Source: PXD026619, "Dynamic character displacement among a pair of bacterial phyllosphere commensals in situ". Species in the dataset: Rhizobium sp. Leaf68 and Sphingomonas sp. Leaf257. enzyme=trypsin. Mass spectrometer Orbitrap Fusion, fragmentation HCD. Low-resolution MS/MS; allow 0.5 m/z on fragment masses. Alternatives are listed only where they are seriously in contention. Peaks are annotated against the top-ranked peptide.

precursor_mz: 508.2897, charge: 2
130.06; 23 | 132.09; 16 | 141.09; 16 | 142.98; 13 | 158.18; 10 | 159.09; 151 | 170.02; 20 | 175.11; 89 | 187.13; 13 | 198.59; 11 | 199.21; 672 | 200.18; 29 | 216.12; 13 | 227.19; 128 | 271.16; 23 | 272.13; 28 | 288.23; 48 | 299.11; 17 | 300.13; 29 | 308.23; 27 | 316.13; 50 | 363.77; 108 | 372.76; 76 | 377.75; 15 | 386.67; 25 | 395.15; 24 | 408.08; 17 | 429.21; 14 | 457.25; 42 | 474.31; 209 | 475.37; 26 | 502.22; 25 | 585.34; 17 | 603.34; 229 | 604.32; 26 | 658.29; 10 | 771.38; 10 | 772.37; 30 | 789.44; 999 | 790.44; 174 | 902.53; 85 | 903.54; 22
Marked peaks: 175.11 -> y1 +R, 288.23 -> y2 +I, 474.31 -> y3 +W, 603.34 -> y4 +E, 789.44 -> y5 +W, 902.53 -> y6 +I, 227.19 -> b2 +II, 271.16 -> y2-NH3, 457.25 -> y3-NH3, 585.34 -> y4-H2O, 772.37 -> y5-NH3, 199.21 -> a2, 159.09 -> imm. W, 475.37 -> y3+i, 604.32 -> y4+i, 790.44 -> y5+i, 903.54 -> y6+i
Best hit: IIWEWIR
Match probability: 99%
Close rivals: none close
Elemental formula: C51H74N12O10
Precursor error: -0.2 ppm
Matched intensity: 82%
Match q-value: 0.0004